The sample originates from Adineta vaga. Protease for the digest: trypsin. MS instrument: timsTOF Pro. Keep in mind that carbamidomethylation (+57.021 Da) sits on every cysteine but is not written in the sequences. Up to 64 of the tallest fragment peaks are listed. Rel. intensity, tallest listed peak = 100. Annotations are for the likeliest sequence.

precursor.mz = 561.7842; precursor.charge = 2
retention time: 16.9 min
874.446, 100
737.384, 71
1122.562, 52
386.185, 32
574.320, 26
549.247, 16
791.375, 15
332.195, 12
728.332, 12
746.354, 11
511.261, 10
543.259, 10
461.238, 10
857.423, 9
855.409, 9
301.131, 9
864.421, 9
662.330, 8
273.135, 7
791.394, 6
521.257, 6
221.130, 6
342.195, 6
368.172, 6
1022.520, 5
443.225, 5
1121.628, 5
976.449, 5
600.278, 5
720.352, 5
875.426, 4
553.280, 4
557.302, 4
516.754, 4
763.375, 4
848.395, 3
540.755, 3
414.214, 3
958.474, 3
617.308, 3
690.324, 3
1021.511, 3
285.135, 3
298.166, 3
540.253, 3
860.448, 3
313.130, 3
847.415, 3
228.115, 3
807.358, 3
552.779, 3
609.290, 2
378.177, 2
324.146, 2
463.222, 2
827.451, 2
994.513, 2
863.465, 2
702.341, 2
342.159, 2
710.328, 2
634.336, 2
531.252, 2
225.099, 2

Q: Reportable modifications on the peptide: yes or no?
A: No modification to report.

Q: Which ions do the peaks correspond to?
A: 332.195 = y3, 461.238 = y4, 574.320 = y5, 737.384 = y6, 874.446 = y7, 1021.511 = y8, 511.261 = y8^2, 386.185 = b3, 549.247 = b4, 662.330 = b5, 791.375 = b6, 848.395 = b7, 976.449 = b8, 443.225 = y4-H2O, 557.302 = y5-NH3, 720.352 = y6-NH3, 857.423 = y7-NH3, 368.172 = b3-H2O, 221.130 = a2, 634.336 = a5, 763.375 = a6, 552.779 = p-H2O^2, 1122.562 = p, 273.135 = int. HY-CO, 285.135 = int. FH, 301.131 = int. HY, 414.214 = int. HYL, 463.222 = int. YLEG, 543.259 = int. HYLE

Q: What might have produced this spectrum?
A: TFHYLEGQK
Estimated confidence: near certain
Other possibilities: nothing close

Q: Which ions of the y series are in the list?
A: y3, y4, y5, y6, y7 and y8.

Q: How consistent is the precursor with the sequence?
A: Error in ppm: +2.9 (calculated m/z 561.7826).

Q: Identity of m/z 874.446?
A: The ion observed at m/z 874.446 is y7. It represents the last 7 residues (HYLEGQK), charge 1+.

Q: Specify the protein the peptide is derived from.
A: Uncharacterized protein (QVE165_LOCUS4923, A0A813TJ02, Adineta steineri), residues 1995 to 2003; the same sequence is also encoded elsewhere (other genes: 6).